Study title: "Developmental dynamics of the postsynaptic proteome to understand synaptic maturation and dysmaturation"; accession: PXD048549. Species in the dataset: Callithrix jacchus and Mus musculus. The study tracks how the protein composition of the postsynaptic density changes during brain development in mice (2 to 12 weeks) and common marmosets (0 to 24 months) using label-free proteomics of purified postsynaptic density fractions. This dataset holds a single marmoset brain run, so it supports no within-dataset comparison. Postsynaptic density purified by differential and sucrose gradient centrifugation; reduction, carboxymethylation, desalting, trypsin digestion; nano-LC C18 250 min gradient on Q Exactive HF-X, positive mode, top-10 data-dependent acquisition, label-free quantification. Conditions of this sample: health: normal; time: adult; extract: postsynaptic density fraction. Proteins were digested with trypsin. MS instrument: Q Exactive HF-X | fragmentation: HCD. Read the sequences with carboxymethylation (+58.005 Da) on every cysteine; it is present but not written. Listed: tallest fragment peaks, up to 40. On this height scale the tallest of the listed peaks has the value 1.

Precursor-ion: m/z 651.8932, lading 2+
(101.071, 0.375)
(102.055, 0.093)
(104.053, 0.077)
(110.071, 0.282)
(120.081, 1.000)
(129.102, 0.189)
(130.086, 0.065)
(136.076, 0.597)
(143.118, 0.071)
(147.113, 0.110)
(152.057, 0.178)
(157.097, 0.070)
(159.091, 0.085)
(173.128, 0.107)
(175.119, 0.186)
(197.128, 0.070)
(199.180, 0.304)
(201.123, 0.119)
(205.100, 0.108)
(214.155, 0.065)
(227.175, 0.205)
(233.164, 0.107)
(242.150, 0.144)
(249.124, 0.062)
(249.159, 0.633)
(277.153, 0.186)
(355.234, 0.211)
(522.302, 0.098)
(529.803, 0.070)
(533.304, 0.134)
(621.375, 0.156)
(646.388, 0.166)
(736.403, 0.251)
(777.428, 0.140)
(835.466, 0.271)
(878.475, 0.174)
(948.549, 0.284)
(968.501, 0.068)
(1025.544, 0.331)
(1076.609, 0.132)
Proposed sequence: ILQLVDVFVTR (0.99)
Theoretical neutral mass: 1301.7707 Da
Precursor error: +0.9 ppm
Intensity explained: 44%
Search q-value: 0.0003
Measured neutral mass: 1301.772 Da
Cleavage: one end was not made by the enzyme
Order not fixed by the main ion series: F8-T10
Identified fragments:
Q immonium: 101.071
F immonium: 120.081
y1: 175.119
a2: 199.180
b2: 227.175
b3: 355.234
y4: 522.302
y9-H2O 2+: 529.803
y5: 621.375
y6: 736.403
y7: 835.466
y8: 948.549
y9: 1076.609